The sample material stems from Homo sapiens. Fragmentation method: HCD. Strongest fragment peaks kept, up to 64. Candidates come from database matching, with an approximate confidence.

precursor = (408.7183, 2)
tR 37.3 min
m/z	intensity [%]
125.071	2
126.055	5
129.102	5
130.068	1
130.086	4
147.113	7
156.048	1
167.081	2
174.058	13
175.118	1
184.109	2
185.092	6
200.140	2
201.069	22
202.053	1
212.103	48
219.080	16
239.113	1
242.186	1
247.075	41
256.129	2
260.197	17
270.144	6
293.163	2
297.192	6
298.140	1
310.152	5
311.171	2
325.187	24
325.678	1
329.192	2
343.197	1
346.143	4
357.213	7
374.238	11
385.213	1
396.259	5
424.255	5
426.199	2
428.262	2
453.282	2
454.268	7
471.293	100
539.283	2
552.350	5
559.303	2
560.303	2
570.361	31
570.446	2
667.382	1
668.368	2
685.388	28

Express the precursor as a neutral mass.
815.422 Da, where the mass equals 2 times (m/z − 1.00728).

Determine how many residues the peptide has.
Number of residues: 7.

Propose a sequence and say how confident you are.
MDVPNIK [firm]

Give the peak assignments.
  129.10 y1-H2O
  130.09 y1-NH3
  147.11 y1
  184.11 internal PN-CO
  212.10 internal PN
  219.08 a2
  242.19 y2-H2O
  247.08 b2
  260.20 y2
  311.17 internal VPN
  325.19 internal PNI
  343.20 y6^2+
  346.14 b3
  357.21 y3-NH3
  374.24 y3
  424.26 internal VPNI
  426.20 internal DVPN
  453.28 y4-H2O
  454.27 y4-NH3
  471.29 y4
  570.36 y5
  667.38 y6-H2O
  685.39 y6

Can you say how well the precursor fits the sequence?
Theory gives m/z 408.7178; the error is then +1.1 ppm.

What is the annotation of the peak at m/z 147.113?
The peak at m/z 147.113 belongs to y1, i.e. the last residue (K), charge 1+.

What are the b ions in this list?
b2 and b3.